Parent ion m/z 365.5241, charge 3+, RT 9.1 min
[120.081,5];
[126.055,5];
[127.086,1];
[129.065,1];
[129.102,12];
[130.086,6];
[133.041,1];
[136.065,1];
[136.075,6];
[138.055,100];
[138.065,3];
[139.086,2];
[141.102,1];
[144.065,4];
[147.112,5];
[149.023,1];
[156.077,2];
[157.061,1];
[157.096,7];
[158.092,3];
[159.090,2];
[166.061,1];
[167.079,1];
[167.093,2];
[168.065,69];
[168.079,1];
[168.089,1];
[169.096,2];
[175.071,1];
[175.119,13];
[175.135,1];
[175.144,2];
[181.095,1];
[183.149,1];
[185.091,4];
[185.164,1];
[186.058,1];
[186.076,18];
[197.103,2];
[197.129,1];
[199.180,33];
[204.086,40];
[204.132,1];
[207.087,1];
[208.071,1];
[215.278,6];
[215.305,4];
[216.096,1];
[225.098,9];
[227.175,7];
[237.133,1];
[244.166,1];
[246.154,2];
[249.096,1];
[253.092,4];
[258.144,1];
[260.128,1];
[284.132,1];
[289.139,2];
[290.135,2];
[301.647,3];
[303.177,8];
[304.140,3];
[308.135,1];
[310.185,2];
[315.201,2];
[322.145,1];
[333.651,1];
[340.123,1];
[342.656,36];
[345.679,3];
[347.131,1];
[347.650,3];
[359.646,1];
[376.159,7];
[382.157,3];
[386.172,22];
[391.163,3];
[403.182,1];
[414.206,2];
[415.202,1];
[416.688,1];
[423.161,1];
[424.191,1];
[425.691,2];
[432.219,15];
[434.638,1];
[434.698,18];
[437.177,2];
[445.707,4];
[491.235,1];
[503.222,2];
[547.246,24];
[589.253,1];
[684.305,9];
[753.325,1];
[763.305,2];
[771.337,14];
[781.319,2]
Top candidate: ILPSHDEGAR
Probability correct: 0.99
PTMs: none
Formula: C46H75N15O16
Mass error: -1.0 ppm
Intensity explained: 35%
Backbone bonds with an ion: 9 of 9
From protein: Polymeric immunoglobulin receptor (Pigr, O70570)
Protein positions: 507-516
Protein's organism: Mus musculus
Precursor neutral mass: 1093.550 Da
Residues the ladder does not order: none
Marked peaks: 158.092 (y1-17); 175.119 (y1); 199.180 (a2); 227.175 (b2); 246.154 (y2); 290.135 (y8^3); 303.177 (y3); 333.651 (y6-18^2); 340.123 (int. SHD); 342.656 (y6^2); 386.172 (y7^2); 414.206 (y4-18); 425.691 (y8-18^2); 432.219 (y4); 434.698 (y8^2); 437.177 (int. PSHD); 491.235 (y9^2); 547.246 (y5); 684.305 (y6); 753.325 (y7-18); 771.337 (y7)

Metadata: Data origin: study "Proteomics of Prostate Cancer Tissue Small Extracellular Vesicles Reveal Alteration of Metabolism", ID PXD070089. Derived from Mus musculus. Experimental condition: material: prostate tissue small extracellular vesicles; extract: ultracentrifugation with iodixanol density cushion. Proteins were digested with trypsin. The instrument was Q Exactive HF, and the fragmentation method was HCD.